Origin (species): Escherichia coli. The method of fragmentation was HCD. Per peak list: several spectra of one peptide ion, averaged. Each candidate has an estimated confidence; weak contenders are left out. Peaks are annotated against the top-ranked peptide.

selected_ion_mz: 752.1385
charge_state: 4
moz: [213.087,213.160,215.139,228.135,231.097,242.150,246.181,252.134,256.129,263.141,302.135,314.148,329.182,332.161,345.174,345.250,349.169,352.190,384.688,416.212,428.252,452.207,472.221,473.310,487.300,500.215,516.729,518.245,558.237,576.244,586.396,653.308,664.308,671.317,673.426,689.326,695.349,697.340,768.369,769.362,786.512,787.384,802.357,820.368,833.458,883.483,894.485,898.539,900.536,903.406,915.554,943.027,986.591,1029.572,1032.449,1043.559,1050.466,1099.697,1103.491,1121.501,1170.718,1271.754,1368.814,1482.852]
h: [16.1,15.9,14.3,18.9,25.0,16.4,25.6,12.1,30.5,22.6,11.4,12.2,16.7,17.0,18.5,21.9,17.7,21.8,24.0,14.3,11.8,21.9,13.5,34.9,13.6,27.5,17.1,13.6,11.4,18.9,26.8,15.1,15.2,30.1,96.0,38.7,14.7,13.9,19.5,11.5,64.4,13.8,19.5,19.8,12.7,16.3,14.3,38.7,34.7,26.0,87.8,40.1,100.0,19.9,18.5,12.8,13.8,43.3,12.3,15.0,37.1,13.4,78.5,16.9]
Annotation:
246.181,y2
345.250,y3
473.310,y4
586.396,y5
673.426,y6
786.512,y7
915.554,y8
986.591,y9
1170.718,y11
1271.754,y12
1368.814,y13
1482.852,y14
894.485,y17 2+
943.027,y18 2+
345.174,b4
416.212,b5
576.244,b6
689.326,b7
820.368,b8
1050.466,b10
1121.501,b11
898.539,y8-NH3
256.129,b3-H2O
558.237,b6-H2O
671.317,b7-H2O
802.357,b8-H2O
903.406,b9-H2O
1032.449,b10-H2O
1103.491,b11-H2O
213.087,int(TE-H2O)
228.135,int(QV)
231.097,int(TE)
242.150,int(IQ)
302.135,int(TEA)
314.148,int(PSF-H2O)
329.182,int(SIQ)
332.161,int(PSF)
428.252,int(SIQV)
Match: TTAAAC(cam)LMTEAPSFANPTALAELSIQVVK [99%]
PTMs: carbamidomethylation on C6 | Elemental formula: C131H217N33O43S2 | Calculated monoisotopic mass: 3004.5249 Da | Protein match: Aspartate--tRNA ligase (aspS, P21889) | Location: 557-585 | Protein's organism: Escherichia coli